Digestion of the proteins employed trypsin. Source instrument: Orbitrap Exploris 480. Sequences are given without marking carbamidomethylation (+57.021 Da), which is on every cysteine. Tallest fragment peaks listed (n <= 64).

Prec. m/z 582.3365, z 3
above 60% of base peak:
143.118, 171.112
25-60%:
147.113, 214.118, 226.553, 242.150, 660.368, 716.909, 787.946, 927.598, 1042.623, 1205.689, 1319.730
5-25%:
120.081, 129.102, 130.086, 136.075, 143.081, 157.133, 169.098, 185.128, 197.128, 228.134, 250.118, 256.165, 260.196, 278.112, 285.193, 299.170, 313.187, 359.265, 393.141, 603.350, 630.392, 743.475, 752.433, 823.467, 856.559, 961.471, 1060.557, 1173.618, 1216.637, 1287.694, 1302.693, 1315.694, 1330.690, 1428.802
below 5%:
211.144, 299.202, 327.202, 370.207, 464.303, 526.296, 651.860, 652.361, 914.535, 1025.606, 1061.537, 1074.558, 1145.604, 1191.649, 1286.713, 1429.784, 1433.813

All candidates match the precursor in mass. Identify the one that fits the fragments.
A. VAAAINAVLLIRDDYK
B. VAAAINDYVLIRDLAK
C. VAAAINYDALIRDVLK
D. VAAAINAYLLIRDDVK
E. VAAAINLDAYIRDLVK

C (VAAAINYDALIRDVLK).

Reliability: 0.99
Fragment matches:
129.102 → y(1)-18
130.086 → y(1)-17
136.075 → Y immonium
143.081 → int AA
143.118 → a(2)
147.113 → y(1)
157.133 → int AI-28
171.112 → b(2)
185.128 → int AI
214.118 → int AAA
228.134 → int IN
242.150 → b(3)
250.118 → int NY-28
256.165 → int AAI
260.196 → y(2)
278.112 → int NY
285.193 → a(4)
299.170 → int AIN
313.187 → b(4)
327.202 → int AAAI
359.265 → y(3)
370.207 → int AAIN
393.141 → int NYD
464.303 → y(8)^2
603.350 → y(10)^2
630.392 → y(5)
651.860 → y(11)-17^2
652.361 → y(11)-17^2 13C
660.368 → y(11)^2
716.909 → y(12)^2
743.475 → y(6)
752.433 → y(13)^2
787.946 → y(14)^2
823.467 → y(15)^2
856.559 → y(7)
927.598 → y(8)
1025.606 → y(9)-17
1042.623 → y(9)
1205.689 → y(10)
1302.693 → y(11)-17
1319.730 → y(11)